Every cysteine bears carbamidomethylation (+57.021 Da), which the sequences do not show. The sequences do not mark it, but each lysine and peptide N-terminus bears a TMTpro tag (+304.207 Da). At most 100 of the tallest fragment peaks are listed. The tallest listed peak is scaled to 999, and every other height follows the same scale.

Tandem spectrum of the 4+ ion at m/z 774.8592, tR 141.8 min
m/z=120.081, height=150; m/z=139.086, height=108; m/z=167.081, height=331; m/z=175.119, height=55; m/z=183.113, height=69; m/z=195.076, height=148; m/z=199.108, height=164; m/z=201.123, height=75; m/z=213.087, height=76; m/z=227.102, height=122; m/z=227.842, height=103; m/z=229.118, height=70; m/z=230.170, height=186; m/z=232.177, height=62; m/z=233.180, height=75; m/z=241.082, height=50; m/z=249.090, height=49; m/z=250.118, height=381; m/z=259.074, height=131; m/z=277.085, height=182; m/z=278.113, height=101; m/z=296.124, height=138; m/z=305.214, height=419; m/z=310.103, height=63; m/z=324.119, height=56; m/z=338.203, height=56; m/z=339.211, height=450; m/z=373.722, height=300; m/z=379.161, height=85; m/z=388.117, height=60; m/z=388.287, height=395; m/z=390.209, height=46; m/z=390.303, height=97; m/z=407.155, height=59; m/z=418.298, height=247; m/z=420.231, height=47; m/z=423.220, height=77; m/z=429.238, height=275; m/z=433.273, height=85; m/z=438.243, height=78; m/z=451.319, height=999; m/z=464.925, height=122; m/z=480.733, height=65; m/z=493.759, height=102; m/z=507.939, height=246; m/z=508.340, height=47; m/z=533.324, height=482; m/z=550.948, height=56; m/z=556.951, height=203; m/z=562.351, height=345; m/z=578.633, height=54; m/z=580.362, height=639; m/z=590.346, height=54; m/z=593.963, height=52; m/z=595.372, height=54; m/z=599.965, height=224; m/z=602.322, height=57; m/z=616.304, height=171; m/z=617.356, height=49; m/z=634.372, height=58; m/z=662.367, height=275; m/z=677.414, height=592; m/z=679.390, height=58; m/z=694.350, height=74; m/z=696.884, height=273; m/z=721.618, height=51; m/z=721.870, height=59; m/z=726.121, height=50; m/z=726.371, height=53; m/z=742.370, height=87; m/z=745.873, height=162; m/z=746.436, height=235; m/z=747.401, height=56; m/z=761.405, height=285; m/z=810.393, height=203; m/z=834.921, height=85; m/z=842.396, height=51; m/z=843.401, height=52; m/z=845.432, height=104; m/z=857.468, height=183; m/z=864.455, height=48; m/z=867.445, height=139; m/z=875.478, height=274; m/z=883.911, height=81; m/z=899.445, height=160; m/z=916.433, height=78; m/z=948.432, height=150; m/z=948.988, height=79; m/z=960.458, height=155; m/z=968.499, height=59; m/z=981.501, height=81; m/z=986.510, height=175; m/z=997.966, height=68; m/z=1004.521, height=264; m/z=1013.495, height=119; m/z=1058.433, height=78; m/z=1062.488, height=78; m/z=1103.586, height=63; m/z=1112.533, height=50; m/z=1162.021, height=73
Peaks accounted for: 199.11: internal PE-CO; 201.12: internal EV-CO; 227.10: internal PE; 229.12: internal EV; 249.09: internal EM(ox)-CO; 259.07: internal EM(ox)-H2O; 277.09: internal EM(ox); 305.21: cleaved tag; 339.21: y3^2; 373.72: y4-H3PO4^2; 390.30: a1; 418.30: b1; 438.24: y5-H3PO4^2; 451.32: y1; 533.32: b2; 562.35: y2-H2O; 580.36: y2; 634.37: a3; 662.37: b3; 677.41: y3; 696.88: b7-H3PO4^2; 745.87: b7^2; 746.44: y4-H3PO4; 761.41: b8-H3PO4^2; 810.39: b8^2; 834.92: b9-H3PO4^2; 845.43: b5-H3PO4; 875.48: y5-H3PO4; 883.91: b9^2; 899.45: b10-H3PO4^2; 948.43: b10^2; 960.46: b6-H3PO4; 997.97: b11^2; 1004.52: y6-H3PO4; 1013.50: b12-H3PO4^2; 1058.43: b6; 1062.49: b12^2; 1103.59: y7-H3PO4
Peptide call: IDENS(ph)DKEM(ox)EVEES(ph)PEK, secure, 99%
Chemical formula: C105[13C]21H207N23[15N]6O53P2S; Calculated mass: 3095.4117 Da; Explained intensity: 57%; Bond coverage: 13 of 16; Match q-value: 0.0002; Protein match: Formin-binding protein 4 (FNBP4, Q8N3X1); Location: 495-511; Species: Homo sapiens; Observed mass: 3095.408 Da

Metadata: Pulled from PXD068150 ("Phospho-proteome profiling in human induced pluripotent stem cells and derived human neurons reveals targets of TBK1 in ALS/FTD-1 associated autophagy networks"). Sampled organism(s): Homo sapiens. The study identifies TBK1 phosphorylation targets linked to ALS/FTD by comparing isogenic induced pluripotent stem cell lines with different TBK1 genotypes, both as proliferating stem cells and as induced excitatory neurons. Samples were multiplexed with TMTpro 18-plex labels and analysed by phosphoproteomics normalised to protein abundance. Conditions of this sample: method: TMTpro 18-plex, Orbitrap HCD MS2. The peptides result from digestion with trypsin. These are HCD spectra.